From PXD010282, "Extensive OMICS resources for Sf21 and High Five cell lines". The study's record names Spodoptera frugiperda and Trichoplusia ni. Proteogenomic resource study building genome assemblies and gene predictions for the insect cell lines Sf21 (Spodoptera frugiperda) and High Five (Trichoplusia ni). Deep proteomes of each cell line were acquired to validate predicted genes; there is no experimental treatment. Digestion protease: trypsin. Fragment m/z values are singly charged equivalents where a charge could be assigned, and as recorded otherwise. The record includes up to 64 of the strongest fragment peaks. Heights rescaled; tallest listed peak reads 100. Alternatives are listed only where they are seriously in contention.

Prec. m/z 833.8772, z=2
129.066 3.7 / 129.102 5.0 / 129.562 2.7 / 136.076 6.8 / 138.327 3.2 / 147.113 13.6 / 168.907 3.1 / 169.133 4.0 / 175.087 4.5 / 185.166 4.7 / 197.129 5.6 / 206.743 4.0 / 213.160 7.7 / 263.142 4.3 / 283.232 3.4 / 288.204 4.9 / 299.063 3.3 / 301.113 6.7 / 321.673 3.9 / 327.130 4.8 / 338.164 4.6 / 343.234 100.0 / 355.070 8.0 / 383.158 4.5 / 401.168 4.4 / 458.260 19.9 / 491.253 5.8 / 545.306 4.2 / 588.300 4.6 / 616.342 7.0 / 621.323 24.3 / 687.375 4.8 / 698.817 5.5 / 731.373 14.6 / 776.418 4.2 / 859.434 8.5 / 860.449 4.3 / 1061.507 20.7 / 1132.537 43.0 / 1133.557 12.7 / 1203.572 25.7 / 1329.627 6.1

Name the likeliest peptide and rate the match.
1. GAGDYAAW[Oxidation]QDAQEIR (confidence 90%)

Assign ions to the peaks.
  288.204 y2
  545.306 y4
  616.342 y5
  731.373 y6
  859.434 y7
  1061.507 y8
  1132.537 y9
  1203.572 y10
  129.066 b2
  301.113 b4
  136.076 Imm-Y

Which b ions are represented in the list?
b2 and b4.